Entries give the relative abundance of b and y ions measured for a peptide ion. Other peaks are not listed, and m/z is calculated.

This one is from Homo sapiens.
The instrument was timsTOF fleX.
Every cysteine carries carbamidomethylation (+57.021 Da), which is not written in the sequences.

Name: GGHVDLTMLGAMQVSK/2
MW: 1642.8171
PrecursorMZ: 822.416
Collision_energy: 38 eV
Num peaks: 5
833.455 80 y8
924.461 100 b9
964.495 27 y9
1052.519 87 b11
1065.543 84 y10

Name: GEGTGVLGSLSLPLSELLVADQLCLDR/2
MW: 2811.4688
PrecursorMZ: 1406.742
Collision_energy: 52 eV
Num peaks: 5
919.430 100 y7
958.484 35 b11
990.467 17 y8
1071.568 54 b12
1089.536 35 y9

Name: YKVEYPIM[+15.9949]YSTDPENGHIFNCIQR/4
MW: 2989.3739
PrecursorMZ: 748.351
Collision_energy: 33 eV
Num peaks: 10
850.894 45 y14^2
893.477 8 b7
894.410 53 y15^2
950.488 10 y7
975.942 74 y16^2
1040.512 100 b8
1049.459 53 y17^2
1087.547 18 y8
1106.001 40 y18^2
1154.528 23 y19^2

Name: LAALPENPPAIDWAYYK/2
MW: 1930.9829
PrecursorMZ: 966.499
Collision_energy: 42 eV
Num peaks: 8
730.356 100 y5
845.383 13 y6
958.467 85 y7
974.531 44 b10
1029.504 26 y8
1087.615 28 b11
1126.557 72 y9
1223.609 47 y10

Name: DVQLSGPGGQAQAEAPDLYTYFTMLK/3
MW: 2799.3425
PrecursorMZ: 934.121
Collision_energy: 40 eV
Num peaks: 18
639.353 13 y5
895.937 94 y15^2
903.464 43 y7
931.456 68 y16^2
939.453 50 b10
995.485 75 y17^2
1010.490 68 b11
1023.996 74 y18^2
1052.506 92 y19^2
1066.528 61 y8
1101.033 65 y20^2
1129.544 75 y21^2
1138.549 27 b12
1173.060 100 y22^2
1179.612 60 y9
1209.586 30 b13
1229.602 37 y23^2
1391.692 40 y11

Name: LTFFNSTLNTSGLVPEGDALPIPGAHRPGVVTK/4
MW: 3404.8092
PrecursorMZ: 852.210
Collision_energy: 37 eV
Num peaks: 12
811.398 14 b7
842.978 20 y17^2
907.500 5 y18^2
924.483 2 b8
956.026 100 y19^2
1005.560 30 y20^2
1021.590 2 y10
1038.526 7 b9
1062.102 12 y21^2
1090.613 11 y22^2
1118.643 5 y11
1139.573 5 b10

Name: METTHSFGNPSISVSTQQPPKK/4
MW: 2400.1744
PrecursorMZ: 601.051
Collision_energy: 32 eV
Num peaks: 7
834.345 83 b7
891.367 59 b8
901.476 84 y17^2
913.510 42 y8
1005.409 100 b9
1012.579 56 y9
1099.611 95 y10

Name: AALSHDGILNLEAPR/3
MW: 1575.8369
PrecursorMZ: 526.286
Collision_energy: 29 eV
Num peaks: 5
699.378 75 y6
878.473 38 b9
982.568 20 y9
992.516 20 b10
1105.600 100 b11

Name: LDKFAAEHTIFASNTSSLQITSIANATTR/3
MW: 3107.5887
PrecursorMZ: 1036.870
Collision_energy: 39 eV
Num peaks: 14
773.388 69 b14^2
833.448 41 y8
867.428 56 b16^2
912.457 16 b8
934.495 77 y9
967.486 100 b18^2
1013.505 36 b9
1031.516 28 b19^2
1047.579 67 y10
1048.553 69 y20^2
1088.058 100 b20^2
1126.589 82 b10
1138.582 39 b21^2
1175.638 46 y11

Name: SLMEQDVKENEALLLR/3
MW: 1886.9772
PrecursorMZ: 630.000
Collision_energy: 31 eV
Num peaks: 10
652.295 100 b11^2
714.396 58 y12^2
714.451 61 y6
828.494 71 y7
844.438 86 y14^2
900.980 29 y15^2
957.536 39 y8
1060.498 32 b9
1085.631 95 y9
1184.700 14 y10